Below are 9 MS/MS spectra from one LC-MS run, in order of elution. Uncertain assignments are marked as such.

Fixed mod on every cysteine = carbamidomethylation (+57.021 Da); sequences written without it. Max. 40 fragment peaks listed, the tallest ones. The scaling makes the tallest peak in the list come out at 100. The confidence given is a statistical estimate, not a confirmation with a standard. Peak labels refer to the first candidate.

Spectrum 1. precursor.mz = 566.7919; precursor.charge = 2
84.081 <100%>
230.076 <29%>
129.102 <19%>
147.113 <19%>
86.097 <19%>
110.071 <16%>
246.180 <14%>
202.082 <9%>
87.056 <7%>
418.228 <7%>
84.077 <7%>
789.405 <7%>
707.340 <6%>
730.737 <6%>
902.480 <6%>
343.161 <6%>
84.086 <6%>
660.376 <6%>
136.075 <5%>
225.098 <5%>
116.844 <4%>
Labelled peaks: 147.113 (y1 +K) | 246.180 (y2 +V) | 418.228 (y4 +GD) | 789.405 (y6 +EK(gg)) | 902.480 (y7 +L) | 230.076 (b2 +ND) | 343.161 (b3 +L) | 129.102 (y1-H2O) | 87.056 (a1) | 202.082 (a2) | 84.081 (imm. K-NH3) | 86.097 (imm. L/I)
Peptide: NDLEK(gg)GDVK with an M+1 precursor (prob. 90%)

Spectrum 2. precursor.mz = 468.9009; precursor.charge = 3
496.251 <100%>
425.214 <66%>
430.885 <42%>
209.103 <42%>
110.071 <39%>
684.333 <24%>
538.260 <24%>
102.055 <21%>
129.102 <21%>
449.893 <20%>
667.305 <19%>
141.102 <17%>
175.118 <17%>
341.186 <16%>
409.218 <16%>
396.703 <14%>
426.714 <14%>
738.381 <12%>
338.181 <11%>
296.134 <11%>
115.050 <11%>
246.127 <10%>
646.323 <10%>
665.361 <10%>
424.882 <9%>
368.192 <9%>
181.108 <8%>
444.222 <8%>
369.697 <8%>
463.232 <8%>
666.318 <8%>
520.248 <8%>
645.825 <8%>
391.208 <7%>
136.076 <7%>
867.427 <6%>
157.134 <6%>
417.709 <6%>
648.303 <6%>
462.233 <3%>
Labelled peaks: 175.118 (y1 +R) | 338.181 (y2 +Y) | 425.214 (y3 +S) | 496.251 (y4 +A) | 738.381 (y5 +K(gg)) | 369.697 (y5²⁺) | 867.427 (y6 +E) | 209.103 (b2 +HA) | 296.134 (b3 +S) | 409.218 (b4 +L) | 538.260 (b5 +E) | 667.305 (b6 +E) | 391.208 (b4-H2O) | 520.248 (b5-H2O) | 181.108 (a2) | 102.055 (imm. E) | 110.071 (imm. H) | 136.076 (imm. Y)
Peptide: HASLEEK(gg)ASYR (prob. 99%)

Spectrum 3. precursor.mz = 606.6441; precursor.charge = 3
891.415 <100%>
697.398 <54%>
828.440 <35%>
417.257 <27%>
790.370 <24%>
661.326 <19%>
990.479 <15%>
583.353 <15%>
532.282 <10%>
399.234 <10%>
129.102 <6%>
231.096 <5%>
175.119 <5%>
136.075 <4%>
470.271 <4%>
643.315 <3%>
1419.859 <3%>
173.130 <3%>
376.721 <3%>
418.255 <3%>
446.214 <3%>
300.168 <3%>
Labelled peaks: no assignments
Peptide: unassigned

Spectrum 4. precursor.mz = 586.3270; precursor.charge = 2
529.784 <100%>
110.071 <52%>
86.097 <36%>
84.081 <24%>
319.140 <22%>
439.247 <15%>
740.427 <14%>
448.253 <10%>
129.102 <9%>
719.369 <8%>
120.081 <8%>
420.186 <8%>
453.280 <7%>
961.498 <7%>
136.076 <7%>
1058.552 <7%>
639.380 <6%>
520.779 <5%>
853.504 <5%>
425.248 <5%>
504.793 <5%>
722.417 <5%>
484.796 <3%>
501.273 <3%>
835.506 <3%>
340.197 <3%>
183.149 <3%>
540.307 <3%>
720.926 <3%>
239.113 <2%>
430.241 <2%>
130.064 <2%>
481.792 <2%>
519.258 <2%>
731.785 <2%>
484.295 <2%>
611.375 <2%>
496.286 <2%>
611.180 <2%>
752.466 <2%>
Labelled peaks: 319.140 (y2 +HY) | 420.186 (y3 +T) | 519.258 (y4 +V) | 719.369 (y6 +SL) | 961.498 (y7 +K(gg)) | 1058.552 (y8 +P) | 529.784 (y8²⁺) | 453.280 (b3 +IPK(gg)) | 540.307 (b4 +S) | 752.466 (b6 +LV) | 853.504 (b7 +T) | 520.779 (y8-H2O²⁺) | 835.506 (b7-H2O) | 183.149 (a2) | 239.113 (TH internal) | 340.197 (PK(gg) internal) | 639.380 (PK(gg)SLV internal) | 740.427 (PK(gg)SLVT internal) | 86.097 (imm. L/I) | 110.071 (imm. H) | 136.076 (imm. Y)
Peptide: IPK(gg)SLVTHY (prob. 99%)

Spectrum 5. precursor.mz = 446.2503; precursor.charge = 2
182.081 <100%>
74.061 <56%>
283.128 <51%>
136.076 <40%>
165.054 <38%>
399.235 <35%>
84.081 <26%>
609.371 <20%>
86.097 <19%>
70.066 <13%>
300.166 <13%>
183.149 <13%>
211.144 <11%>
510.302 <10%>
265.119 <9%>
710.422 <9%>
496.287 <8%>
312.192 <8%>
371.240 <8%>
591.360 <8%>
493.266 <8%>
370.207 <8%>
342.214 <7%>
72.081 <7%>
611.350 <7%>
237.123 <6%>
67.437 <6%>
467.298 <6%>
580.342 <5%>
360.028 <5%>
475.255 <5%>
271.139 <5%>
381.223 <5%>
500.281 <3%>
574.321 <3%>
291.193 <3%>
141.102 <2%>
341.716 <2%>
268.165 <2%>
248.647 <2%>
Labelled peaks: 182.081 (y1 +Y) | 283.128 (y2 +T) | 493.266 (y4 +PI) | 300.166 (b2 +GK(gg)) | 399.235 (b3 +V) | 496.287 (b4 +P) | 248.647 (b4²⁺) | 609.371 (b5 +I) | 710.422 (b6 +T) | 265.119 (y2-H2O) | 475.255 (y4-H2O) | 574.321 (y5-H2O) | 381.223 (b3-H2O) | 591.360 (b5-H2O) | 371.240 (a3) | 183.149 (PI-CO internal) | 211.144 (PI internal) | 312.192 (PIT internal) | 342.214 (K(gg)V internal) | 70.066 (imm. P) | 72.081 (imm. V) | 74.061 (imm. T) | 86.097 (imm. L/I) | 136.076 (imm. Y)
Peptide: GK(gg)VPITY (prob. 99%)

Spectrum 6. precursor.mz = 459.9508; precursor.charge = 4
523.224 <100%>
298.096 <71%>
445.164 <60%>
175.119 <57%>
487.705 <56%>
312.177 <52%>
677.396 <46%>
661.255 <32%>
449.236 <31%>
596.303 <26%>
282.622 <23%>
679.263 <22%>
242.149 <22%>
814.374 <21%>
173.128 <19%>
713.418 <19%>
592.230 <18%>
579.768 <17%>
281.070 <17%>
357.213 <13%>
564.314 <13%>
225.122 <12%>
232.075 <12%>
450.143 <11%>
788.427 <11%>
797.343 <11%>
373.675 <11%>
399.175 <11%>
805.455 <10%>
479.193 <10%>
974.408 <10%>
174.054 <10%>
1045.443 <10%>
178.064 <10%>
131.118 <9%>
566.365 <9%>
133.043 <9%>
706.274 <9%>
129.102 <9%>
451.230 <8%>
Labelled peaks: 175.119 (y1 +R) | 312.177 (y2 +H) | 449.236 (y3 +H) | 225.122 (y3²⁺) | 596.303 (y4 +F) | 814.374 (y5 +W(diox)) | 974.408 (y6 +C) | 487.705 (y6²⁺) | 1045.443 (y7 +A) | 523.224 (y7²⁺) | 579.768 (y8²⁺ +L) | 298.096 (b2 +CH) | 445.164 (b3 +F) | 592.230 (b4 +F) | 679.263 (b5 +S) | 797.343 (y5-NH3) | 399.175 (y5-NH3²⁺) | 479.193 (y6-NH3²⁺) | 661.255 (b5-H2O) | 133.043 (a1) | 232.075 (AC internal) | 450.143 (ACW(diox) internal)
Peptide: CHFFSLACW(diox)FHHR (prob. 90%)

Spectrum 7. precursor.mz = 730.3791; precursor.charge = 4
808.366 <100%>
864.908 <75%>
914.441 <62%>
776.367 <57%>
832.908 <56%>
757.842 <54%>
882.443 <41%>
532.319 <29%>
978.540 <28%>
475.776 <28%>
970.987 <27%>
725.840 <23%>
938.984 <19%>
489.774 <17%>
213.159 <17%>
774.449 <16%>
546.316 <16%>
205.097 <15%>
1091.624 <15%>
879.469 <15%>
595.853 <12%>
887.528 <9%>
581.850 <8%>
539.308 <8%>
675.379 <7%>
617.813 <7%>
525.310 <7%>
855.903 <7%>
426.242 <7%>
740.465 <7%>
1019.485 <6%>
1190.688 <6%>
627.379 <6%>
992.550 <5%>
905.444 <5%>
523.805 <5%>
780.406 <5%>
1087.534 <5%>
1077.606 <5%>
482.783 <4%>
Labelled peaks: 757.842 (y13²⁺) | 808.366 (y14²⁺ +T) | 864.908 (y15²⁺ +L) | 914.441 (y16²⁺ +V) | 970.987 (y17²⁺ +I) | 205.097 (b2 +GF) | 780.406 (b7) | 879.469 (b8 +V) | 978.540 (b9 +V) | 489.774 (b9²⁺) | 1091.624 (b10 +I) | 546.316 (b10²⁺) | 1190.688 (b11 +V) | 595.853 (b11²⁺) | 1019.485 (y10-CH4SO) | 725.840 (y13-CH4SO²⁺) | 776.367 (y14-CH4SO²⁺) | 832.908 (y15-CH4SO²⁺) | 855.903 (y15-H2O²⁺) | 882.443 (y16-CH4SO²⁺) | 905.444 (y16-H2O²⁺) | 938.984 (y17-CH4SO²⁺) | 213.159 (VI internal)
Peptide: GFFKKGDVVIVLTGW(diox)RPGSGFTNTM(ox)R (prob. 30%); alternatively GFFKKGDVVIVLTGW(diox)RP(ox)GSGFTNTMR (prob. 5%)
Too few site-determining ions to place the modification firmly.

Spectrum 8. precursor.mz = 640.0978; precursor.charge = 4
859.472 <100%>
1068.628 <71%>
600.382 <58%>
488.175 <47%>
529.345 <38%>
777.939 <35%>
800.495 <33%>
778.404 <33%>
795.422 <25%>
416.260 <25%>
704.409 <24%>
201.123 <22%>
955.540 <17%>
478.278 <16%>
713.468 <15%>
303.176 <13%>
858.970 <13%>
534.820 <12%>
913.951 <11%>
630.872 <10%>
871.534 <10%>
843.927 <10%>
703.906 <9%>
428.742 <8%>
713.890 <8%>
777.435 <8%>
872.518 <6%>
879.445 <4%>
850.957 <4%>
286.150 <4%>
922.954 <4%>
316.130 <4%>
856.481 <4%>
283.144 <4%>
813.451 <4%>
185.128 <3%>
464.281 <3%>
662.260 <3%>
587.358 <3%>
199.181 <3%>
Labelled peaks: 303.176 (y2 +QR) | 416.260 (y3 +L) | 529.345 (y4 +L) | 600.382 (y5 +A) | 713.468 (y6 +L) | 800.495 (y7 +S) | 871.534 (y8 +A) | 856.481 (b8) | 428.742 (b8²⁺) | 955.540 (b9 +V) | 478.278 (b9²⁺) | 1068.628 (b10 +I) | 534.820 (b10²⁺) | 778.404 (b14²⁺) | 843.927 (b15²⁺ +M) | 879.445 (b16²⁺ +A) | 922.954 (b17²⁺ +S) | 286.150 (y2-NH3) | 913.951 (b17-H2O²⁺) | 185.128 (LA internal) | 201.123 (SL internal) | 316.130 (PW(diox) internal) | 488.175 (PW(diox)GD internal)
Peptide: IGLIHGHQVIPW(diox)GDMASLALLQR (prob. 85%)

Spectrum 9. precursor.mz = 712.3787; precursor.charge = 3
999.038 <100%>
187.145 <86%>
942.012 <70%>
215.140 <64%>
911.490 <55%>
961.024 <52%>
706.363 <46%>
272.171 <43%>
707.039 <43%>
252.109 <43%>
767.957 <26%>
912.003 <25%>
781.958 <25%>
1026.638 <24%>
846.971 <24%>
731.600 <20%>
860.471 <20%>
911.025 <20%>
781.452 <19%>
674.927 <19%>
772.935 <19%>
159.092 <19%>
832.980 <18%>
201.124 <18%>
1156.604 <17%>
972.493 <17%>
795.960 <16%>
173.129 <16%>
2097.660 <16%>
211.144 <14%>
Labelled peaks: 272.171 (y2 +PR) | 795.960 (y13²⁺) | 860.471 (y14²⁺ +E) | 942.012 (y15²⁺ +Y) | 999.038 (y16²⁺ +N) | 252.109 (b2 +HN) | 706.363 (p-NH3³⁺)
Peptide: HNYEGTLRDLLQFFKPR with an M+1 precursor (prob. 90%)

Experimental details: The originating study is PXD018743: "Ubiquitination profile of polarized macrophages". The sample material stems from Mus musculus. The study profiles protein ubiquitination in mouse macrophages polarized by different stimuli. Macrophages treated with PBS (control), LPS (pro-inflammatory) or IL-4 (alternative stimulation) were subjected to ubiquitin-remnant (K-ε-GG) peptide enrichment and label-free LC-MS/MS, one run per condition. Urea lysis, DTT reduction, iodoacetamide alkylation, trypsin digestion, C18 desalting, K-ε-GG antibody enrichment (PTMScan); nanoLC on 30 cm C18 column, Q Exactive Plus data-dependent top 10, positive mode. Conditions of this sample: material: macrophages; treatment: lipopolysaccharide; extract: K-ε-GG ubiquitin remnant peptide enrichment. Digestion protease: trypsin. The fragments were produced by HCD.